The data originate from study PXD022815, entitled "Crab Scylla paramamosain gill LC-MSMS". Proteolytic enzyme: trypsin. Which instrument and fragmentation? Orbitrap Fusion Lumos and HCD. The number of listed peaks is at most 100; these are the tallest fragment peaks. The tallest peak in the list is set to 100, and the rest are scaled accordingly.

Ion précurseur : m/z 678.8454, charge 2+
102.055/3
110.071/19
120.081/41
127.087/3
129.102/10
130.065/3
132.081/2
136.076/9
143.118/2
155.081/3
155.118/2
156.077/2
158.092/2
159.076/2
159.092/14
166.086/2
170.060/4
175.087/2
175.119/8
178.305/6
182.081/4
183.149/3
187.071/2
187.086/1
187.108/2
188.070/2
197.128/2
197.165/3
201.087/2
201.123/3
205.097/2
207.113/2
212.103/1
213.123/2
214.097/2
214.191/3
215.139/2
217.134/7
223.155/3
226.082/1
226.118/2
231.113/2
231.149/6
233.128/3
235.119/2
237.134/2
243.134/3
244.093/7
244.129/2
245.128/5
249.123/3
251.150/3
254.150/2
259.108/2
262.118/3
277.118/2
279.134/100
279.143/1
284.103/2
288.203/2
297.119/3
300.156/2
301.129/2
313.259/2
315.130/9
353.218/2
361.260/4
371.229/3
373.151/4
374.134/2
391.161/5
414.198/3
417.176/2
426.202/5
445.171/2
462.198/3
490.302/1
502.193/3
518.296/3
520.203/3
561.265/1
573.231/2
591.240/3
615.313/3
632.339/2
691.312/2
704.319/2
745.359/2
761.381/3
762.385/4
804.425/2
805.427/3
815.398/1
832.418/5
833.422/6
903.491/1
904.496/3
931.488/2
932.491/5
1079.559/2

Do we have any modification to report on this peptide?
No, there is none to report.

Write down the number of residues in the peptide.
It has 11 residues.

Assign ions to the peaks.
y1 at 182.081 | y2 at 279.134 | y3 at 426.202 | b3 at 371.229 | b4 at 518.296 | b5 at 632.339 | b6 at 761.381 | b7 at 832.418 | b8 at 931.488 | b3-H2O at 353.218 | b5-NH3 at 615.313 | b7-NH3 at 815.398 | a2 at 214.191 | a4 at 490.302 | a7 at 804.425 | a8 at 903.491 | int(EA) at 201.087 | int(IE-CO) at 215.139 | int(FP-CO) at 217.134 | int(NE-H2O) at 226.082 | int(IE) at 243.134 | int(NE) at 244.093 | int(FP) at 245.128 | int(EF-CO) at 249.123 | int(EF-H2O) at 259.108 | int(FN) at 262.118 | int(EF) at 277.118 | int(NEA-H2O) at 297.119 | int(EAV) at 300.156 | int(NEA) at 315.130 | int(EFN-H2O) at 373.151 | int(EFN) at 391.161 | int(NEAV) at 414.198 | int(FNEA) at 462.198 | int(EFNE) at 520.203 | imm E at 102.055 | imm F at 120.081 | imm Y at 136.076

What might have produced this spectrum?
KIEFNEAVFPY (confidence 99%)

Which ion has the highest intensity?
m/z: 279.134 | Ion: y2 | Description: the last 2 residues (PY), charge 1+